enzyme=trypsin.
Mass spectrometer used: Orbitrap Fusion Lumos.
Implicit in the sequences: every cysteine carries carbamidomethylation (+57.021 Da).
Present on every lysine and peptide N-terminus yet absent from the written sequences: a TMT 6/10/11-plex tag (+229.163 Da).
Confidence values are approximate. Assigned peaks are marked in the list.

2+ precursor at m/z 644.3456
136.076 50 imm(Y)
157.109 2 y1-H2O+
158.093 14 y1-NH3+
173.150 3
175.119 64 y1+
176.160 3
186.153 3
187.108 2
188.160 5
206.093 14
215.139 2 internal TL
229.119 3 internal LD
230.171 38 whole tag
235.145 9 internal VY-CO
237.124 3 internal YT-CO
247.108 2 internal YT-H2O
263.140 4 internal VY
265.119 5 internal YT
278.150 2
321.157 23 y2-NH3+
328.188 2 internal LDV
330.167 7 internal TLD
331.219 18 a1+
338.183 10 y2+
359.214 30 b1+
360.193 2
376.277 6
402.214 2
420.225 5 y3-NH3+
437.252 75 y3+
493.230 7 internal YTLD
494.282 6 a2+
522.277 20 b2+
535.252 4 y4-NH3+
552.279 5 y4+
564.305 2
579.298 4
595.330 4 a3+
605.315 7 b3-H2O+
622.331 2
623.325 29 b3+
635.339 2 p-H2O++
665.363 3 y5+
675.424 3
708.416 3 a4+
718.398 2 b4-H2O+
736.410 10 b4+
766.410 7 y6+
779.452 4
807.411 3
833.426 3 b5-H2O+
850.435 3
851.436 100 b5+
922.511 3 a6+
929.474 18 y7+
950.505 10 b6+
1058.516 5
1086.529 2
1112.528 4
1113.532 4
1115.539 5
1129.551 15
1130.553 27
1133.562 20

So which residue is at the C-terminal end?
Residue: arginine (R).

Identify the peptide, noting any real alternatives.
EYTLDVYR
Assignment confidence: 99%

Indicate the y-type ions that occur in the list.
y1, y2, y3, y4, y5, y6 and y7.